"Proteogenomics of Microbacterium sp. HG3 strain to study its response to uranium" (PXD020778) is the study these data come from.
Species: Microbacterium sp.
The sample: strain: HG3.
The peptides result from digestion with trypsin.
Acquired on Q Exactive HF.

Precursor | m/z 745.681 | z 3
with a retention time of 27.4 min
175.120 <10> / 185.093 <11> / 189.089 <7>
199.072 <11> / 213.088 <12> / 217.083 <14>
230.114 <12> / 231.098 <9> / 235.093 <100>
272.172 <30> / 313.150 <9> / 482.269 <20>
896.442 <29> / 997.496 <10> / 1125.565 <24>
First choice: RPVEPSTETQTTQISDTESE
Chance of being right: 90%
Share of listed intensity explained: 81%
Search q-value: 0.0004
Identified fragments:
| m/z | ion |
|---|---|
| 185.093 | internal PS |
| 189.089 | internal ST |
| 213.088 | internal TE-H2O |
| 217.083 | y2-H2O |
| 230.114 | internal TQ |
| 231.098 | internal TE |
| 235.093 | y2 |
| 482.269 | b4 |
| 896.442 | b8 |
| 997.496 | b9 |
| 1125.565 | b10 |